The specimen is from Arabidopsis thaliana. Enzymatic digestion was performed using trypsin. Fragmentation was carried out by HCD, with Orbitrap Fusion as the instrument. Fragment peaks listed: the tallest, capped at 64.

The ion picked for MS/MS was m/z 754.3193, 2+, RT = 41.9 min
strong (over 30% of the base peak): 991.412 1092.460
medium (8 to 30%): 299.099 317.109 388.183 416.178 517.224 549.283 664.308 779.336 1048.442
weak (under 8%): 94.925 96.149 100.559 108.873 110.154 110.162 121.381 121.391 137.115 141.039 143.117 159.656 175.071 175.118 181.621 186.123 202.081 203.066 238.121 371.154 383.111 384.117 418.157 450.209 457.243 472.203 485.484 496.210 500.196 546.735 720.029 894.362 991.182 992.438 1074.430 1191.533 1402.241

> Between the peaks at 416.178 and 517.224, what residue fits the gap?
Peak-to-peak difference 101.046; matches threonine (T), residue mass 101.048.

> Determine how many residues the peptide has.
Residue count: 14.

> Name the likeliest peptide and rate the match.
* DSNVTPDDDVSGMR (confidence 0.99)

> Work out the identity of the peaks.
175.118: y1
450.209: y4
549.283: y5
664.308: y6
779.336: y7
894.362: y8
991.412: y9
496.210: y9^2+
1092.460: y10
546.735: y10^2+
1191.533: y11
203.066: b2
317.109: b3
416.178: b4
517.224: b5
299.099: b3-H2O
500.196: b5-NH3
175.071: a2
388.183: a4
202.081: internal SN

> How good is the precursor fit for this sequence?
The calculated m/z equals 754.3201; accordingly, the error equals -1.1 ppm.

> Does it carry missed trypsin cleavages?
The peptide contains none.